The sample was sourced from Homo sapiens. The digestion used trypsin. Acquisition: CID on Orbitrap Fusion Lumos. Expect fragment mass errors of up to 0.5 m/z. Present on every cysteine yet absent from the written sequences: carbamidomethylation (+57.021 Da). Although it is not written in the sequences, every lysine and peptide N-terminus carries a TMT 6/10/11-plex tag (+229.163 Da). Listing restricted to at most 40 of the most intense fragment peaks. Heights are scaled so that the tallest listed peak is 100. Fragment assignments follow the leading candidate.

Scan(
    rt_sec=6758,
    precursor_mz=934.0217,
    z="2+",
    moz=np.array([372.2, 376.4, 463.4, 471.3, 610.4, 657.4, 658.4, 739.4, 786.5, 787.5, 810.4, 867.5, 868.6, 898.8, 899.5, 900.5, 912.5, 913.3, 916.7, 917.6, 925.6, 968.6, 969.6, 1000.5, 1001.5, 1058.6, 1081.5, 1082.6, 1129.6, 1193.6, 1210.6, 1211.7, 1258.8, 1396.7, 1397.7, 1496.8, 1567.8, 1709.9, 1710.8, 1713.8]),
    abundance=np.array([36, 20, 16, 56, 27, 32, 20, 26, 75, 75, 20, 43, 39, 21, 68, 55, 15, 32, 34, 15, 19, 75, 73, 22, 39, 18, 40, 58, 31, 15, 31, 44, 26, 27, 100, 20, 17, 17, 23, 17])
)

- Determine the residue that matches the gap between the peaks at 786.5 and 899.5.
  Gap 113.0: leucine or isoleucine (L/I), residue mass 113.1.

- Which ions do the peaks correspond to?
  376.4: y1 +K
463.4: y2 +S
610.4: y3 +F
739.4: y4 +E
810.4: y5 +A
867.5: y6 +G
968.6: y7 +T
1081.5: y8 +I
1210.6: y9 +E
1396.7: y10 +W
372.2: b2 +AA
471.3: b3 +V
657.4: b4 +W
786.5: b5 +E
899.5: b6 +I
1000.5: b7 +T
1193.6: y9-NH3

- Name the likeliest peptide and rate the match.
  AAVWEITGAEFSK
How sure: confident, 99%

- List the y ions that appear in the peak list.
  y1, y2, y3, y4, y5, y6, y7, y8, y9 and y10.

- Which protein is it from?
  DNA ligase 3 (LIG3, P49916), residues 779 to 791.

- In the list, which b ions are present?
  b2, b3, b4, b5, b6 and b7.

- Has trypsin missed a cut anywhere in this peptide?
  None present.